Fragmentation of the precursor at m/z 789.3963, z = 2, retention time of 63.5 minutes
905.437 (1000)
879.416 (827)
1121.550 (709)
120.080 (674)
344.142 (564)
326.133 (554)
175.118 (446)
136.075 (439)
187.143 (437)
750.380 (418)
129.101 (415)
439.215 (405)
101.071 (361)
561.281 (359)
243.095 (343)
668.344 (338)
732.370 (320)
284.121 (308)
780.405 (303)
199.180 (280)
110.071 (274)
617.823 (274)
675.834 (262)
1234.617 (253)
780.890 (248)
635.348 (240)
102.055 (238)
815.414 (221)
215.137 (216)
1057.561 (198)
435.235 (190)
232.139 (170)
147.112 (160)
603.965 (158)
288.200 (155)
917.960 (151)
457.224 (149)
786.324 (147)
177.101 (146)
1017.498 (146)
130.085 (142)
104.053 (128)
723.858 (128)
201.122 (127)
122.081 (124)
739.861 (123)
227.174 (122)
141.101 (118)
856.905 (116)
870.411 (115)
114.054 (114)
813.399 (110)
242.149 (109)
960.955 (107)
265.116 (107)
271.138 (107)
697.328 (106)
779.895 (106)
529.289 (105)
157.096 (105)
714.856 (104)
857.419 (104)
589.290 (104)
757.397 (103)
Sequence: [Acetyl]-AETLK[GG]EDSIM[Oxidation]IR 0.99
Mods: acetylation on the N-terminus, a diglycine remnant of ubiquitin on K5 and oxidation on M10; Matched intensity: 49%; Bonds covered: 10 of 11; Observed mass: 1576.778 Da; Order taken from the database: S8-I9
Labelled peaks: Imm-E (102.055), Imm-M (104.053), b1 (114.054), y1 (175.118), int TL-28 (187.143), int SI (201.122), int TL (215.137), b2 (243.095), y2 (288.200), b3-18 (326.133), b3 (344.142), y3 (435.235), b4-18 (439.215), b4 (457.224), y8^2+ (561.281), y9^2+ (617.823), y5 (635.348), y10^2+ (668.344), y11-18^2+ (723.858), y6-18 (732.370), y6 (750.380), y7-64 (815.414), y7 (879.416), y8 (1121.550)

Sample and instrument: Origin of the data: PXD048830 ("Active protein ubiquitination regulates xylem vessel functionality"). Sample species: Arabidopsis thaliana. The sample: material: seedling; treatment: dexamethasone (DEX); dose: 10 uM; time: 6 h; medium: Murashige and Skoog medium; extract: ubiquitin remnant (K-ε-GG) peptide immunoprecipitation. Digest: trypsin. Fragmentation was carried out by HCD, with Q Exactive Plus as the instrument.